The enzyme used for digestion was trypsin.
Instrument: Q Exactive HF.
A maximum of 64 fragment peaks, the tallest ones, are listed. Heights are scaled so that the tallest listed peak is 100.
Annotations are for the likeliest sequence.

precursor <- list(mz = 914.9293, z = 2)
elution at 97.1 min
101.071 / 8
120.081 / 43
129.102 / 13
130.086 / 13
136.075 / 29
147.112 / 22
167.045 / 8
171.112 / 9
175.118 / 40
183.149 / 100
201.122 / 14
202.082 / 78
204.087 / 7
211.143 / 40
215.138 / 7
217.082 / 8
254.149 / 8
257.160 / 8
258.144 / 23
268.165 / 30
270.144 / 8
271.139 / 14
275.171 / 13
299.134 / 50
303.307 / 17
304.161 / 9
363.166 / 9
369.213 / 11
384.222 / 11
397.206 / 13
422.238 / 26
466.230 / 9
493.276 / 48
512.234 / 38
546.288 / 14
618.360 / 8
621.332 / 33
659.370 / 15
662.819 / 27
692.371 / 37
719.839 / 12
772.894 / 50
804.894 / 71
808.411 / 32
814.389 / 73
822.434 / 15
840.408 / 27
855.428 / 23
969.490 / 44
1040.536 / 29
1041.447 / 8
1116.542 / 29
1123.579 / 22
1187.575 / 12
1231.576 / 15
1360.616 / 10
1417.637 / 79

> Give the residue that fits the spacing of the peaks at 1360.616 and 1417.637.
A gap of 57.021 fits glycine (G), residue mass 57.021.

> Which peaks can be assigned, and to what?
imm Q 101.071
imm F 120.081
y1-H2O 129.102
y1-NH3 130.086
imm Y 136.075
y1 147.112
internal LG 171.112
internal PL-CO 183.149
b2 202.082
internal PL 211.143
y2-H2O 257.160
y2-NH3 258.144
internal PLG 268.165
a3 271.139
y2 275.171
b3 299.134
internal YAQ 363.166
internal PLGE 397.206
y3 422.238
y4 493.276
internal PLGED 512.234
y5 621.332
y6 692.371
y14++ 814.389
y7 855.428
y9 1116.542
y10 1231.576
y11 1360.616
y12 1417.637

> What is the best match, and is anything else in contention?
SNPLGEDFNYAQAFQK - near certain, 99%

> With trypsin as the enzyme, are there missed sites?
No missed cleavages.

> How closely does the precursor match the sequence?
The theoretical value, m/z 914.9287, yields a relative error of +0.7 ppm.